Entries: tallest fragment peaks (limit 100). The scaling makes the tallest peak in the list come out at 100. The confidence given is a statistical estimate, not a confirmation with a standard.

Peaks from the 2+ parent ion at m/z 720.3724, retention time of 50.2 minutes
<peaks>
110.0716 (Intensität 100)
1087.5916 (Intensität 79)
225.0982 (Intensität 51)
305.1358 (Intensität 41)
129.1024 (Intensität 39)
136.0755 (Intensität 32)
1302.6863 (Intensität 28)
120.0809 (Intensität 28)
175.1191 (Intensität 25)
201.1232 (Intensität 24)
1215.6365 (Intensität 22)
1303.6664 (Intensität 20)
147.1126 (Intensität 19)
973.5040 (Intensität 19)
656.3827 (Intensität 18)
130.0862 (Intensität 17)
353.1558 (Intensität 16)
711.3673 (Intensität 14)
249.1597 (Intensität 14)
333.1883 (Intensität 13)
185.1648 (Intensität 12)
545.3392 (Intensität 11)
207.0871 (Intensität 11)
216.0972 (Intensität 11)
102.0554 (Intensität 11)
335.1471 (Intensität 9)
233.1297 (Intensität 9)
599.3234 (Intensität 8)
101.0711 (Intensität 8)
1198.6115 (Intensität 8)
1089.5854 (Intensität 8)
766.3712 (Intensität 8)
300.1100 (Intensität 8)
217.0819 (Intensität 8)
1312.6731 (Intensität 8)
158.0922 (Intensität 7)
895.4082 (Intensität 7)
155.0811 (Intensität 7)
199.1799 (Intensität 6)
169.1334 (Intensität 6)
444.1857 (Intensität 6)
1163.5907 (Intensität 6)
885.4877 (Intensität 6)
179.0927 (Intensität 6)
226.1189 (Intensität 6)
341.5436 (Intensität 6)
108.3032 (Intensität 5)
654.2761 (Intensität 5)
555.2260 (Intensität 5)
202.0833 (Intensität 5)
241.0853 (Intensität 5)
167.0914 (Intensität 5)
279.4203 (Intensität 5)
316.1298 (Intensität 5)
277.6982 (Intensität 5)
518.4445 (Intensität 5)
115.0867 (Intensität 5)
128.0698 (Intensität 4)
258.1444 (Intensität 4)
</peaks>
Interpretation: HSQPW[+31.9898]QVLVASR
Estimated confidence: 0.85
Alternative assignments: none close
PTMs: dioxidation on W5
Elemental formula: C63H98N20O19
Precursor mass error: -1.0 ppm
Explained intensity: 53%
Cleavages seen: 6 of 11
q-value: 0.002
Protein match: Prostate-specific antigen (KLK3, P07288)
Species: Homo sapiens
Observed mass: 1438.730 Da
Peak labels:
  101.0711 Q immonium
  110.0716 H immonium
  158.0922 y1-NH3+
  175.1191 y1+
  207.0871 b2-H2O+
  216.0972 internal SQ
  225.0982 b2+
  226.1189 internal QP
  258.1444 internal VAS
  316.1298 internal PW[+31.9898]
  333.1883 y3+
  335.1471 b3-H2O+
  353.1558 b3+
  444.1857 internal QPW[+31.9898]
  545.3392 y5+
  599.3234 y10-H2O++
  711.3673 precursor-H2O++
  895.4082 b7+
  973.5040 y8-NH3+
  1087.5916 y9+
  1198.6115 y10-NH3+
  1215.6365 y10+
  1302.6863 y11+

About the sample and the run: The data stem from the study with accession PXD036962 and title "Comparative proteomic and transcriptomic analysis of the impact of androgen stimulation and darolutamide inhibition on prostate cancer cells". The sample under study is from Homo sapiens. Proteolytic enzyme: trypsin. Fragmentation by HCD; spectra measured on Q Exactive Plus.